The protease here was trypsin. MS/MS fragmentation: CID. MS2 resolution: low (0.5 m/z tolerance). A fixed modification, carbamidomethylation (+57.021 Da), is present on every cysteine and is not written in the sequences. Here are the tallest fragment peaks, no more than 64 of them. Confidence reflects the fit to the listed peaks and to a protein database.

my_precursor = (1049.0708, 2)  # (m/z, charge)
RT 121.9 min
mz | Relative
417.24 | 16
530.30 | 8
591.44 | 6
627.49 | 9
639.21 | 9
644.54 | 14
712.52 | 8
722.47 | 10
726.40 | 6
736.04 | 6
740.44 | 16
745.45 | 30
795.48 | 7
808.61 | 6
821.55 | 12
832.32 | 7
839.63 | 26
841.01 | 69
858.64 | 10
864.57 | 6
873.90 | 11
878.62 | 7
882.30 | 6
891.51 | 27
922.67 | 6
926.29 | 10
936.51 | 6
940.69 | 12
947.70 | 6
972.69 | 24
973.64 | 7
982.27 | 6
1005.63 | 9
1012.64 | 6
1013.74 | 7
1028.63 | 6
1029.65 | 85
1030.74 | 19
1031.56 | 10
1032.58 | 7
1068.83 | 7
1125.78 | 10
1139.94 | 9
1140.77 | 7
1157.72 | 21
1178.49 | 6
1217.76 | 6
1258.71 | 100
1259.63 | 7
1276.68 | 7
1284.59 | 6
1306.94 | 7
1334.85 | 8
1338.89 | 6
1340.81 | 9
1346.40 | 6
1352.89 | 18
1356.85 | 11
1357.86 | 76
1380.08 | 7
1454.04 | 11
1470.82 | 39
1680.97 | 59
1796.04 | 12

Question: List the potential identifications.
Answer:
* SDITPIIVTQGNITNLDFK[+8.0142] | high

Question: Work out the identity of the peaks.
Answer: 417.24 = y3 or b4 | 530.30 = y4 | 627.49 = b6 | 644.54 = y5 | 712.52 = a7 | 722.47 = b7-H2O | 736.04 = y13++ | 740.44 = b7 | 745.45 = y6 | 821.55 = b8-H2O | 839.63 = b8 | 841.01 = y15++ | 858.64 = y7 | 891.51 = y16++ | 922.67 = b9-H2O | 940.69 = b9 | 972.69 = y8 | 973.64 = y8 isotope | 1005.63 = y18++ | 1012.64 = y9-NH3 | 1029.65 = y9 | 1030.74 = y9 isotope | 1068.83 = b10 | 1125.78 = b11 | 1157.72 = y10 | 1258.71 = y11 | 1259.63 = y11 isotope | 1334.85 = b13-H2O | 1340.81 = y12-NH3 | 1352.89 = b13 | 1357.86 = y12 | 1454.04 = b14 | 1470.82 = y13 | 1680.97 = y15 or b16 | 1796.04 = b17

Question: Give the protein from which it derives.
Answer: PTS system glucose-specific EIICBA component (ptsG, A6QDH3), residues 646 to 664.